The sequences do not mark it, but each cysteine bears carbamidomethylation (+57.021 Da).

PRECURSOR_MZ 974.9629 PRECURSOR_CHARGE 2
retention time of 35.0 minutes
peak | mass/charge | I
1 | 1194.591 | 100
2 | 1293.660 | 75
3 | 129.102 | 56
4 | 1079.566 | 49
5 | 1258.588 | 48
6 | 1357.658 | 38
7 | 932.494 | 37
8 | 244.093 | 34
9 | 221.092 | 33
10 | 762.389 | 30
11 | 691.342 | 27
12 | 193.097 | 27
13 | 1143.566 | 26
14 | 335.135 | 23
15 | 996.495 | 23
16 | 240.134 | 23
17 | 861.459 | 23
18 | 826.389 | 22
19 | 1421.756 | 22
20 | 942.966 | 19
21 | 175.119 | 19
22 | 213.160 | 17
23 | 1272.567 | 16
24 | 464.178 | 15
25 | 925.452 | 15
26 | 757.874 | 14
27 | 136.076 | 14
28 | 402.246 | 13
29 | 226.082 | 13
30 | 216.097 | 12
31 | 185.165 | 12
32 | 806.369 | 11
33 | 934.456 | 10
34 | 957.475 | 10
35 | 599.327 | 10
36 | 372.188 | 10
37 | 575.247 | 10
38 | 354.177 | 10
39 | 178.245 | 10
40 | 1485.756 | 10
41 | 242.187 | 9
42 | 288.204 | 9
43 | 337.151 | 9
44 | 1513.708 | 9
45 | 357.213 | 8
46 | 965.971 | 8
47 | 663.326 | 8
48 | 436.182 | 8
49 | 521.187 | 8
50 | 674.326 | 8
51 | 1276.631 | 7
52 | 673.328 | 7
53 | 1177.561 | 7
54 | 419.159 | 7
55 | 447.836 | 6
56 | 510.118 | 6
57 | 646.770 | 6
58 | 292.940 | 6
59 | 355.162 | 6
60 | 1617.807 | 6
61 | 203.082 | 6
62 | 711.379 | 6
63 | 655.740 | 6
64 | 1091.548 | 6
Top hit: GYNEKVDFAVYNM(+15.99)GGIR, 0.99
Modifications: oxidation on M13
Formula: C86H129N23O27S
Theoretical neutral mass: 1947.9149 Da
Error: -1.9 ppm
Intensity explained: 69%
Cleavages seen: 13 of 16
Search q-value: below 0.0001
Annotation: 136.08 Imm-Y; 175.12 y1+; 193.10 a2+; 203.08 b2-H2O+; 221.09 b2+; 288.20 y2+; 335.14 b3+; 354.18 internal NEK-H2O; 357.21 internal EKV; 372.19 internal NEK; 402.25 y4+; 436.18 a4+; 464.18 b4+; 575.25 b5-NH3+; 599.33 y6-CH4SO+; 663.33 y6+; 673.33 b6-H2O+; 691.34 b6+; 762.39 y7-CH4SO+; 806.37 b7+; 826.39 y7+; 861.46 y8-CH4SO+; 925.45 y8+; 932.49 y9-CH4SO+; 942.97 prec-CH4SO++; 996.50 y9+; 1079.57 y10-CH4SO+; 1143.57 y10+; 1194.59 y11-CH4SO+; 1258.59 y11+; 1293.66 y12-CH4SO+; 1357.66 y12+; 1421.76 y13-CH4SO+; 1485.76 y13+

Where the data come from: The sample under study is from Prevotella intermedia ATCC 25611 = DSM 20706. Recorded for this sample: strain: ATCC 25611; medium: brain-heart infusion and tryptic soy broth with hemin, vitamin K and cysteine; time: 24 h growth. The enzyme used for digestion was trypsin. Spectra from Orbitrap Fusion Lumos.